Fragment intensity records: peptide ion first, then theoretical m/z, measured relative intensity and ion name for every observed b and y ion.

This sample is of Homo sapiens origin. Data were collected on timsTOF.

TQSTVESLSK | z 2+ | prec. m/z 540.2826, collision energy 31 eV
230.114; 43 "b2"
234.145; 36 "y2"
434.261; 31 "y4"
563.304; 37 "y5"
662.372; 35 "y6"
763.420; 49 "y7"
850.452; 100 "y8"
978.510; 21 "y9"

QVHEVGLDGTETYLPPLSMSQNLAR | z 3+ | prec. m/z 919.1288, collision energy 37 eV
382.208; 27 "b7²⁺"
410.211; 59 "y7²⁺"
558.795; 50 "y10²⁺"
583.278; 47 "b11²⁺"
607.322; 100 "y11²⁺"
633.802; 94 "b12²⁺"
663.864; 59 "y12²⁺"
688.374; 44 "y6"
715.333; 42 "b13²⁺"
906.446; 34 "y8"
1019.530; 39 "y9"
1116.583; 21 "y10"
1213.636; 8 "y11"
1489.783; 44 "y13"

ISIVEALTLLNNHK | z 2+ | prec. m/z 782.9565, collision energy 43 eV
201.123; 47 "b2"
284.172; 21 "y2"
314.207; 53 "b3"
398.215; 27 "y3"
413.276; 53 "b4"
512.258; 94 "y4"
542.318; 49 "b5"
613.356; 22 "b6"
625.342; 91 "y5"
726.440; 33 "b7"
738.426; 61 "y6"
827.487; 70 "b8"
839.473; 51 "y7"
952.557; 90 "y8"
1023.595; 100 "y9"
1152.637; 81 "y10"
1251.706; 82 "y11"

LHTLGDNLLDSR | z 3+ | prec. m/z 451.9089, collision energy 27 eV
251.150; 17 "b2"
262.151; 48 "y2"
352.198; 57 "b3"
377.178; 92 "y3"
465.282; 43 "b4"
490.262; 100 "y4"
522.303; 30 "b5"
603.346; 31 "y5"
637.330; 31 "b6"
751.373; 36 "b7"
864.457; 31 "b8"
889.437; 11 "y8"

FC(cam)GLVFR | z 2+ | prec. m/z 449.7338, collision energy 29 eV
322.187; 37 "y2"
365.128; 47 "b3"
421.256; 50 "y3"
534.340; 30 "y4"
591.361; 100 "y5"
751.392; 86 "y6"

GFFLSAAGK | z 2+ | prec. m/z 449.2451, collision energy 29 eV
275.171; 68 "y3"
346.208; 52 "y4"
433.241; 78 "y5"
546.325; 100 "y6"
693.393; 49 "y7"
751.377; 62 "b8"

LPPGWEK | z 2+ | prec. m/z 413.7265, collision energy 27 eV
276.155; 22 "y2"
462.235; 25 "y3"
519.256; 36 "y4"
616.309; 100 "y5"
713.362; 23 "y6"

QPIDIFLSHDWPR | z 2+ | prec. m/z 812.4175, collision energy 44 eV
272.172; 45 "y2"
339.203; 47 "b3"
454.230; 36 "b4"
458.251; 25 "y3"
567.314; 21 "b5"
573.278; 58 "y4"
710.337; 100 "y5"
797.369; 32 "y6"
827.466; 12 "b7"
910.453; 46 "y7"
1051.557; 25 "b9"
1057.521; 64 "y8"
1170.605; 13 "y9"
1285.632; 33 "y10"
1398.716; 18 "y11"

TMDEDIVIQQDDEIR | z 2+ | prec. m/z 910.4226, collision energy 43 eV
288.203; 25 "y2"
348.122; 58 "b3"
477.165; 36 "b4"
592.192; 92 "b5"
647.299; 56 "y5"
705.276; 64 "b6"
775.358; 58 "y6"
804.344; 79 "b7"
903.417; 100 "y7"
917.428; 75 "b8"
1016.501; 66 "y8"
1115.569; 53 "y9"
1343.680; 32 "y11"